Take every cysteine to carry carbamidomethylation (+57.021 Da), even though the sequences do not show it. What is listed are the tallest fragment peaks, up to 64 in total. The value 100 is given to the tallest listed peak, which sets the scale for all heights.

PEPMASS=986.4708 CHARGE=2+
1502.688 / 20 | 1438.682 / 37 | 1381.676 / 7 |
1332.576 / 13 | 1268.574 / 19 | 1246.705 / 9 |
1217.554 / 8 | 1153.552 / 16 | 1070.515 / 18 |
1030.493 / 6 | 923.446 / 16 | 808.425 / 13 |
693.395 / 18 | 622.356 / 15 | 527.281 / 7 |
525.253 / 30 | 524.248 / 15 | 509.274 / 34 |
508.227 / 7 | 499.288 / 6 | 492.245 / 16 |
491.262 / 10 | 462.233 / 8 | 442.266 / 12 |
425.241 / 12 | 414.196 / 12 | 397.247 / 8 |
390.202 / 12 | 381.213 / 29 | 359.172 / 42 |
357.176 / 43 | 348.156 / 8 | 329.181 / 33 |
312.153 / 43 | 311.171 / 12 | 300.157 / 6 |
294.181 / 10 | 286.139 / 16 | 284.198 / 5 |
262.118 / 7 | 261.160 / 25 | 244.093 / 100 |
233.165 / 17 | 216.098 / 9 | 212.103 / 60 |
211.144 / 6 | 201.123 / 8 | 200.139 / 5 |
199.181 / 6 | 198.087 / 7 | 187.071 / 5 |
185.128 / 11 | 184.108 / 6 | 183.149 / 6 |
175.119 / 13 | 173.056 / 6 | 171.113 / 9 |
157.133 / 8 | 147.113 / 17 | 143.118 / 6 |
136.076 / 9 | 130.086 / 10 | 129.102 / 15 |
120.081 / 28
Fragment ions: {"y1": 147.11, "y2": 294.18, "y3": 381.21, "y4": 509.27, "y5": 622.36, "y6": 693.40, "y7": 808.43, "y8": 923.45, "y9": 1070.52, "y10": 1217.55, "y11": 1332.58, "y13": 1502.69, "b2": 173.06, "b3": 244.09, "b4": 357.18, "b6": 527.28, "y1-H2O": 129.10, "y1-NH3": 130.09, "y4-H2O": 491.26, "y4-NH3": 492.25, "y10-CH4SO": 1153.55, "y11-CH4SO": 1268.57, "y13-CH4SO": 1438.68, "a3": 216.10, "a4": 329.18, "a6": 499.29, "int(LG-CO)": 143.12, "int(AL-CO)": 157.13, "int(LG)": 171.11, "int(AL)": 185.13, "int(DA)": 187.07, "int(LLG)": 284.20, "int(GLD)": 286.14, "int(DAL)": 300.16, "imm F": 120.08}
Candidate peptides:
1. GDALLGLDM[Oxidation]FDDAIQSFK [probable]
Theoretical neutral mass: 1970.9295 Da | Precursor error: -1.3 ppm | Share of listed intensity explained: 60% | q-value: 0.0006 | Order taken from the database: G1-D2

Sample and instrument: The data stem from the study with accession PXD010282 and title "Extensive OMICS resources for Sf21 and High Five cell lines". The study covers Spodoptera frugiperda and Trichoplusia ni. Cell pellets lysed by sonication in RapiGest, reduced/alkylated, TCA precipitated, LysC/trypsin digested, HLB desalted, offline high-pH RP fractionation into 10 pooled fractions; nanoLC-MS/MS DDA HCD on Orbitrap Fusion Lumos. The proteins had been digested by trypsin. Note that fragments of known charge are reported as if singly charged.